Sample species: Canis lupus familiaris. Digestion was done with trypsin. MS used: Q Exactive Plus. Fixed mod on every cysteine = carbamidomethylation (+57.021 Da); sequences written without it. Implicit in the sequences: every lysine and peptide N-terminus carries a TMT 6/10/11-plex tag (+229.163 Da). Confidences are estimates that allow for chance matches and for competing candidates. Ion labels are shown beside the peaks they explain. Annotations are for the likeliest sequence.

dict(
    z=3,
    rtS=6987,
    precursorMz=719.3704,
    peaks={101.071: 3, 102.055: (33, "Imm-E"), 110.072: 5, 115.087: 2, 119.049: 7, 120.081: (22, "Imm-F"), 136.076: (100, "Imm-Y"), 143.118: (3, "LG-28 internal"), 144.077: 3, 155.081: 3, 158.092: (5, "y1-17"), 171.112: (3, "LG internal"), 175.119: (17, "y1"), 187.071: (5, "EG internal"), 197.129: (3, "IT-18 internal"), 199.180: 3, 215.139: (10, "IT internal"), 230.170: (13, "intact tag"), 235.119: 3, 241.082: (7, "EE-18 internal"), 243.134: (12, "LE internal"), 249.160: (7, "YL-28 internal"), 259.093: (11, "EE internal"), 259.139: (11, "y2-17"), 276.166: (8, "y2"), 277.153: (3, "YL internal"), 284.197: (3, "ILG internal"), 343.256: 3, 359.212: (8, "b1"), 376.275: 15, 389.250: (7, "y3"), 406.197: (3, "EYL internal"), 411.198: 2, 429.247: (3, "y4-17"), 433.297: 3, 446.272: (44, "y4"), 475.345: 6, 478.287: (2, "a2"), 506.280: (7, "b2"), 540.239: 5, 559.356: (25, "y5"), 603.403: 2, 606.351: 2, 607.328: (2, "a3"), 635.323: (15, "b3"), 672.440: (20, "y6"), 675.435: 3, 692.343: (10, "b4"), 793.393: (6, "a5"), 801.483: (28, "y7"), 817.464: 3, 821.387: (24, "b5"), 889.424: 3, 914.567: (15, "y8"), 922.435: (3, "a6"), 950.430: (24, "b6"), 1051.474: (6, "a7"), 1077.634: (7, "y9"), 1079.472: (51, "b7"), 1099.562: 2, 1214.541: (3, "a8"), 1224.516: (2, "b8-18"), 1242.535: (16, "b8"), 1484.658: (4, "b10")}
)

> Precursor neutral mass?
It comes to 2155.089 Da, via (m/z − 1.00728) × 3.

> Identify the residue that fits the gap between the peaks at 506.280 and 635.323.
The two peaks differ by 129.043; this matches glutamate (E), residue mass 129.043.

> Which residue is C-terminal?
The residue is arginine (R).

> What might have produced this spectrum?
  EFEGEEEYLEILGITR, very strong

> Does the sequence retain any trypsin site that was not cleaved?
No missed sites.

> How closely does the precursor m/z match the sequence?
The calculated value is m/z 719.3702, and the resulting error is +0.3 ppm.

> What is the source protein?
Limbic system associated membrane protein (LSAMP, A0A8P0P3P5), residues 144 to 159; the same sequence is also encoded elsewhere (other genes: 4).

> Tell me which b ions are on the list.
b1, b2, b3, b4, b5, b6, b7, b8 and b10.